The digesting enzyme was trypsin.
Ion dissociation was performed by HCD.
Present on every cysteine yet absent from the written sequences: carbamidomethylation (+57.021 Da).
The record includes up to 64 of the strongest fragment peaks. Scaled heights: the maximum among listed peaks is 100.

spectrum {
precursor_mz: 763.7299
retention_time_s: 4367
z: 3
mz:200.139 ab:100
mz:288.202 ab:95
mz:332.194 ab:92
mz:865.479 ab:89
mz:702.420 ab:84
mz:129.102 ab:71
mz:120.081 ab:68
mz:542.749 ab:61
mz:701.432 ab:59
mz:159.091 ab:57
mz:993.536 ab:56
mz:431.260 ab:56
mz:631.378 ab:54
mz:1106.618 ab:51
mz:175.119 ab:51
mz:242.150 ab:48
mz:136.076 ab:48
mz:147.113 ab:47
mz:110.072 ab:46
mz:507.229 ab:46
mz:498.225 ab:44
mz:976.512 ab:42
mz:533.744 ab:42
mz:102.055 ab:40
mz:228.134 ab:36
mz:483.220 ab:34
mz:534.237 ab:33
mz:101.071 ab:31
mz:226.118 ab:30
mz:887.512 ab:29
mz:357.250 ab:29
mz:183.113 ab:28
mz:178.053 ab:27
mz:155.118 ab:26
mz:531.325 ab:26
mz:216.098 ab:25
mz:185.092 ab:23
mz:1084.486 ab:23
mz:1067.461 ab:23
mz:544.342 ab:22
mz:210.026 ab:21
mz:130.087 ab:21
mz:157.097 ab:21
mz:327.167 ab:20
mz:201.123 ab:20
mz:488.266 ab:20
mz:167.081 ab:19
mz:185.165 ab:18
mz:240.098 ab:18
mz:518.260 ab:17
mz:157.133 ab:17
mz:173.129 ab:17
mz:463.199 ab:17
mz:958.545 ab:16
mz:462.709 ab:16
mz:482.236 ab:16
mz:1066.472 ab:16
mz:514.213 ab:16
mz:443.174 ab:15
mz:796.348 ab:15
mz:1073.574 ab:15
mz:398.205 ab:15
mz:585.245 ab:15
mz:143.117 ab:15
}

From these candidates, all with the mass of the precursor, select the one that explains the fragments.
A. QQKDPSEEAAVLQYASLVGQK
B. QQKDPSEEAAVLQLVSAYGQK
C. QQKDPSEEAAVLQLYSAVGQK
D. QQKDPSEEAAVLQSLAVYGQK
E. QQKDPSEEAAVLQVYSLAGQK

It is A, QQKDPSEEAAVLQYASLVGQK.

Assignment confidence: 99%
Labelled peaks:
147.113: y(1)
332.194: y(3)
431.260: y(4)
544.342: y(5)
631.378: y(6)
702.420: y(7)
865.479: y(8)
993.536: y(9)
1106.618: y(10)
507.229: b(9)(2+)
1084.486: b(10)
542.749: b(10)(2+)
129.102: y(1)-H2O
130.087: y(1)-NH3
976.512: y(9)-NH3
488.266: y(9)-H2O(2+)
240.098: b(2)-NH3
482.236: b(4)-H2O
483.220: b(4)-NH3
796.348: b(7)-NH3
462.709: b(8)-H2O(2+)
463.199: b(8)-NH3(2+)
498.225: b(9)-H2O(2+)
1066.472: b(10)-H2O
1067.461: b(10)-NH3
533.744: b(10)-H2O(2+)
534.237: b(10)-NH3(2+)
101.071: a(1)
157.097: internal VG
167.081: internal PS-H2O
173.129: internal SL-CO
183.113: internal SL-H2O
185.092: internal PS
201.123: internal SL
242.150: internal LQ
443.174: internal PSEE
514.213: internal PSEEA
102.055: imm. E
136.076: imm. Y